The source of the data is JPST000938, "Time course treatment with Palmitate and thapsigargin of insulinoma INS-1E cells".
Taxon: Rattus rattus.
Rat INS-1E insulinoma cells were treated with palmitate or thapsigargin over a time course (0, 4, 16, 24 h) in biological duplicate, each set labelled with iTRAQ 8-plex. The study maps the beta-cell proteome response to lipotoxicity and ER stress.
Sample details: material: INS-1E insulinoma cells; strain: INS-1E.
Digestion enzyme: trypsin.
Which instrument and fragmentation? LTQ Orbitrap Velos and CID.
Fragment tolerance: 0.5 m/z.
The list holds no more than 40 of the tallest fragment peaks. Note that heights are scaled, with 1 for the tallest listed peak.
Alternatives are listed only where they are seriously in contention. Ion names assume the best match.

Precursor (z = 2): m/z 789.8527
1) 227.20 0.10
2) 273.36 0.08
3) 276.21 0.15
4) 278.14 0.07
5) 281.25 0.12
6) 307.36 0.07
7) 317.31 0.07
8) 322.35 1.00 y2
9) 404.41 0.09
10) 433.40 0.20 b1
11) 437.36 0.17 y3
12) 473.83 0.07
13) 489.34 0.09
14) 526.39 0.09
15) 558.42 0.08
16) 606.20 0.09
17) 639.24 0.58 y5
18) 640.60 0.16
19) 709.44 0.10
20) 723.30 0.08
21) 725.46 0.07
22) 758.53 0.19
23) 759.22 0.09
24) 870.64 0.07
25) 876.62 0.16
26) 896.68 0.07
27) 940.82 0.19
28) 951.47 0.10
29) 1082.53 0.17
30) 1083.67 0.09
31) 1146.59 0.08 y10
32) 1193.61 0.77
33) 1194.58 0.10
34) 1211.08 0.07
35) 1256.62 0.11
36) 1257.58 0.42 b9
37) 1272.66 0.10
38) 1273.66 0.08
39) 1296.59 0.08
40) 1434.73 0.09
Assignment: (itraq8)-QTGSM(ox)DSDDFR (prob. 90%)
Mods: an iTRAQ 8-plex tag on the N-terminus and oxidation on M5; Elemental formula: C56[13C]7H99N18[15N]O26S; Monoisotopic mass: 1577.6935 Da; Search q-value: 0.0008; Protein: Actinin alpha 4 (Actn4, A0ABK0LPR4); Measured neutral mass: 1577.691 Da; Stretches of unproven order: T2-D6, S7-D8, F10-R11